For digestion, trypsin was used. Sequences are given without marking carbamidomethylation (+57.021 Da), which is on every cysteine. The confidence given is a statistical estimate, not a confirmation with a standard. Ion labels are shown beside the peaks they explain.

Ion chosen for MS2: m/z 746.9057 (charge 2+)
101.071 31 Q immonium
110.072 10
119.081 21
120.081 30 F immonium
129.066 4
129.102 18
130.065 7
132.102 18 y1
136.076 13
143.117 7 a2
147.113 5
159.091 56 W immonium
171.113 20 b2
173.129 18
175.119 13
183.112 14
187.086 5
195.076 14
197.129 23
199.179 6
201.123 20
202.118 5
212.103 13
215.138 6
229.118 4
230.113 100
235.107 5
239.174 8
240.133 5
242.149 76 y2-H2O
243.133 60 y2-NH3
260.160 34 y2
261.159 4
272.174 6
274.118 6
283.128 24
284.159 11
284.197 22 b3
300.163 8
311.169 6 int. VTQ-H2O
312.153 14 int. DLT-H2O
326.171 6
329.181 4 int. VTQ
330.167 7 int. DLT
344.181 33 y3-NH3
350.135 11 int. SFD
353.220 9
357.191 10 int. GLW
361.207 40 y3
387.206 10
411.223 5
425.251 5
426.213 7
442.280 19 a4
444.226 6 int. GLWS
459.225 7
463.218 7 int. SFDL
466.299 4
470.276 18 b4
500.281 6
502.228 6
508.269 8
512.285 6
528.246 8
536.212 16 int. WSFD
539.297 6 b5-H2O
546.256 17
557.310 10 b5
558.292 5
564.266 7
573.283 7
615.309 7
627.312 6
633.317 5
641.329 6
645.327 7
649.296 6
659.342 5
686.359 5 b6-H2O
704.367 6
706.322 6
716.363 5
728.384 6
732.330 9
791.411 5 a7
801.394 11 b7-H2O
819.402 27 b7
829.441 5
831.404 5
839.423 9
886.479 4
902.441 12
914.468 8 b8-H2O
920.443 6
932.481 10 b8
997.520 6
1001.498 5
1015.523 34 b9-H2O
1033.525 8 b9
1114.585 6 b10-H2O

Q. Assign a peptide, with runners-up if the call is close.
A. IGLWSFDLTVTQL
Estimated probability: 99%

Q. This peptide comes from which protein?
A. Ferroportin (Slc40a1, Q9JHI9), residues 466 to 478.